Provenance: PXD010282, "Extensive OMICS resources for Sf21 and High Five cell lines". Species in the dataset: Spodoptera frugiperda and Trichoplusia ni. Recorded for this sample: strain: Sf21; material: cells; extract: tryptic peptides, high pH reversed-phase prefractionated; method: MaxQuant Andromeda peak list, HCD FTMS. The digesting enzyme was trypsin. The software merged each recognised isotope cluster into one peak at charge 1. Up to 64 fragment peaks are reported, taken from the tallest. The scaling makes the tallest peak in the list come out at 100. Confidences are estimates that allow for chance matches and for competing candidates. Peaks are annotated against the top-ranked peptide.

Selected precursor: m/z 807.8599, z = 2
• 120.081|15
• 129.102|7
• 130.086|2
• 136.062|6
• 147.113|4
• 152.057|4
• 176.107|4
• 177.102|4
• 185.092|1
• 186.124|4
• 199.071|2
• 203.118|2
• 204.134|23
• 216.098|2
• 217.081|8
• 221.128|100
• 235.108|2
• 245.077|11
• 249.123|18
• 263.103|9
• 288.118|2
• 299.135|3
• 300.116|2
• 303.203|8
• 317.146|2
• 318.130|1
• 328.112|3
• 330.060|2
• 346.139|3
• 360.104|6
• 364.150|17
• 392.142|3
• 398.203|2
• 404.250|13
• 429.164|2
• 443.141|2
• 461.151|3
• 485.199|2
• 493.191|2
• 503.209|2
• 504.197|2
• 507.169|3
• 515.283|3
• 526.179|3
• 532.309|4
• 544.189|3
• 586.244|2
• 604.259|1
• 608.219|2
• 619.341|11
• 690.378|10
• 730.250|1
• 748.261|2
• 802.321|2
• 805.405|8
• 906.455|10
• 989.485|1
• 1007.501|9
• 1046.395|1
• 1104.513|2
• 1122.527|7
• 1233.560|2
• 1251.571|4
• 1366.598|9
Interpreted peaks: {"immonium F": 120.081, "y1-H2O": 129.102, "y1-NH3": 130.086, "y1": 147.113, "y2-H2O": 186.124, "DT-H2O internal": 199.071, "y2": 204.134, "SQ internal": 216.098, "DT internal": 217.081, "a2": 221.128, "FD-CO internal": 235.108, "DE internal": 245.077, "b2": 249.123, "FD internal": 263.103, "TDA internal": 288.118, "SQT-H2O internal": 299.135, "y3": 303.203, "SQT internal": 317.146, "DTT internal": 318.130, "b3-H2O": 346.139, "DED internal": 360.104, "b3": 364.150, "y4": 404.250, "DEDT internal": 461.151, "b4": 493.191, "FDED internal": 507.169, "y5-NH3": 515.283, "y5": 532.309, "b5": 608.219, "y6": 619.341, "y7": 690.378, "y8": 805.405, "y9": 906.455, "y10-H2O": 989.485, "y10": 1007.501, "y11-H2O": 1104.513, "y11": 1122.527, "y12-H2O": 1233.560, "y12": 1251.571, "y13": 1366.598}
Rank 1: TFDEDTTDASQTVGK
Confidence: confident
Modified residues: none | Calculated mass: 1613.7057 Da | Error: -0.3 ppm | Share of listed intensity explained: 86% | Observed mass: 1613.705 Da | Residues the ladder does not order: T1-F2